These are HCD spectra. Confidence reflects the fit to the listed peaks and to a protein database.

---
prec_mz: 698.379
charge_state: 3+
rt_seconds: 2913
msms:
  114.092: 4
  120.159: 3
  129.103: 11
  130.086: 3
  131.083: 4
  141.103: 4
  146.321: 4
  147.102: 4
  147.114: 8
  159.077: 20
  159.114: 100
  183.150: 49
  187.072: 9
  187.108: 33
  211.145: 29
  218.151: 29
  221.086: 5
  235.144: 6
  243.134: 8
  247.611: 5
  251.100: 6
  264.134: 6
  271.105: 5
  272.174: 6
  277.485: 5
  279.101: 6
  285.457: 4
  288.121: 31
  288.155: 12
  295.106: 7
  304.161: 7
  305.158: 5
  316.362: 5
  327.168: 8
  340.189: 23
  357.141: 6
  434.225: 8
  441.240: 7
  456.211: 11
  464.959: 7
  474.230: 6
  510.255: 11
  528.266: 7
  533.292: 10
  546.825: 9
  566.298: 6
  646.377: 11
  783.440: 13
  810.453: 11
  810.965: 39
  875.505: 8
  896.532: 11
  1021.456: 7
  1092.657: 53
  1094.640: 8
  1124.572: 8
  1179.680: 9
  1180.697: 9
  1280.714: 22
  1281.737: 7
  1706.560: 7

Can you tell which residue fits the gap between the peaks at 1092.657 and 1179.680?
That is a gap of 87.023, so it matches serine (S) (residue mass 87.032).

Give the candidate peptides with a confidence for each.
#1 SVTGEPIETSPVIHLVTDAK [firm, 99%]

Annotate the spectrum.
129.103: y1-H2O
130.086: y1-NH3
131.083: int. TG-CO
147.114: y1
159.077: int. TG
159.114: a2
183.150: int. PI-CO
187.072: int. GE
187.108: b2
211.145: int. PI
218.151: y2
243.134: int. IE
288.121: int. TGE
288.155: b3
327.168: b4-H2O
340.189: int. EPI
434.225: y4
456.211: b5-H2O
528.266: int. PIETS
533.292: y5
546.825: y10 2+
646.377: y6
783.440: y7
810.453: y15 2+
896.532: y8
1092.657: y10
1179.680: y11
1280.714: y12

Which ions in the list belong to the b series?
b2 and b3.

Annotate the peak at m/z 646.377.
The m/z 646.377 peak is y6, meaning the last 6 residues (LVTDAK), charge 1+.

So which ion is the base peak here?
The identity of the m/z 159.114 peak is a2: the first 2 residues (SV), charge 1+, minus CO.